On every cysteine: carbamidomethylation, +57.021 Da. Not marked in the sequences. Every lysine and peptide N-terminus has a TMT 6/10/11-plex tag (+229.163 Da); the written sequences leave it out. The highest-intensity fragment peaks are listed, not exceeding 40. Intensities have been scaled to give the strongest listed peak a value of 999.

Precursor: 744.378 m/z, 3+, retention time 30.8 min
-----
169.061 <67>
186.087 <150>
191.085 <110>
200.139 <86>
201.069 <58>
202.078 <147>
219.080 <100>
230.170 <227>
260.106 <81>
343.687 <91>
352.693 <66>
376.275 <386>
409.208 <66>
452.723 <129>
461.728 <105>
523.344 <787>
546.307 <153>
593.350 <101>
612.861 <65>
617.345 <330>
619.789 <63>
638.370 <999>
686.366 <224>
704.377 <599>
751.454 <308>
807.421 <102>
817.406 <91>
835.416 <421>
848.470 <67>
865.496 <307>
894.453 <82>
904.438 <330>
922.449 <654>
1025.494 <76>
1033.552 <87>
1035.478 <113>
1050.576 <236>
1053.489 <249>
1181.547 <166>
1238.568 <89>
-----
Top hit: TTNASMSMQGQNIDFK
Certainty: very high
Modifications: only the fixed ones | Elemental formula: C88[13C]8H157N23[15N]2O31S2 | Order not shown by the fragments: T1-N3
Ions assigned: 186.087 = internal NA; 191.085 = internal SM-CO; 201.069 = internal SM-H2O; 219.080 = internal SM; 230.170 = whole tag; 260.106 = internal MQ; 376.275 = y(1); 523.344 = y(2); 546.307 = b(3); 617.345 = b(4); 638.370 = y(3); 686.366 = b(5)-H2O; 704.377 = b(5); 751.454 = y(4); 807.421 = a(6); 817.406 = b(6)-H2O; 835.416 = b(6); 848.470 = y(5)-NH3; 865.496 = y(5); 894.453 = a(7); 904.438 = b(7)-H2O; 922.449 = b(7); 1025.494 = a(8); 1033.552 = y(7)-NH3; 1035.478 = b(8)-H2O; 1050.576 = y(7); 1053.489 = b(8); 1181.547 = b(9); 1238.568 = b(10)

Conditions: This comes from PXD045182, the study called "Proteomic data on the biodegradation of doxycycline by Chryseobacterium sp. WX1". The material is from Chryseobacterium sp. P567. Sample conditions: strain: WX1; material: cells; time: 24 h; medium: doxycycline degradation medium. Enzymatic digestion was performed using trypsin. The measurements used Orbitrap Exploris 480 as the mass spectrometer and HCD for fragmentation.